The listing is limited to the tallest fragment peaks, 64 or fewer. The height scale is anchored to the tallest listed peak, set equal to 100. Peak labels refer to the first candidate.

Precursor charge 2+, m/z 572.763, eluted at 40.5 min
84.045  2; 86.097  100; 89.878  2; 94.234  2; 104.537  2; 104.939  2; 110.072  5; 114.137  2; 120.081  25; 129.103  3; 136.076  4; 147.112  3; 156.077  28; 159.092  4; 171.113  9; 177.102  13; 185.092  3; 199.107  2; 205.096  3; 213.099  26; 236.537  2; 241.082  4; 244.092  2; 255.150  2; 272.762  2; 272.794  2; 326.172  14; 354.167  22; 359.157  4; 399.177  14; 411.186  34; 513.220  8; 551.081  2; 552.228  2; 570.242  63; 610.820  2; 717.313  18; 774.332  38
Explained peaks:
- imm. E-H2O, 84.045
- imm. L/I, 86.097
- imm. H, 110.072
- imm. F, 120.081
- y1, 156.077
- imm. W, 159.092
- internal IG, 171.113
- internal GF-CO, 177.102
- internal GF, 205.096
- y2, 213.099
- b2-NH3, 241.082
- b3-NH3, 354.167
- y6(2+), 359.157
- y3, 399.177
- b4-NH3, 411.186
- y4, 513.220
- y5, 570.242
- y6, 717.313
- y7, 774.332
Proposed sequence: QEIGFGNWGH
Reliability: confident, 99%
Calculated monoisotopic mass: 1143.5098 Da; From protein: Mid1-interacting protein 1 (MID1IP1, Q9NPA3); Position in protein: 174-183; Organism: Homo sapiens; Precursor neutral mass: 1143.511 Da; Stretches of unproven order: Q1-I3

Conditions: organism=Homo sapiens. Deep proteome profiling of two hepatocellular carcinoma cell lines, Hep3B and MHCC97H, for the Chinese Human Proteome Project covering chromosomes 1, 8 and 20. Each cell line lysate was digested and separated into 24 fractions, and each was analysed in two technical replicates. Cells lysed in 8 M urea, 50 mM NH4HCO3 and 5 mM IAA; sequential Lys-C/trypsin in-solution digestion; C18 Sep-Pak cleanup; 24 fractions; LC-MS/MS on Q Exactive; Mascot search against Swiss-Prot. Recorded for this sample: run type: fraction series; strain: MHCC97H; material: cells; health: hepatocellular carcinoma; method: Q Exactive, data-dependent LC-MS/MS; fraction: fraction 6. How were the ions fragmented? By HCD.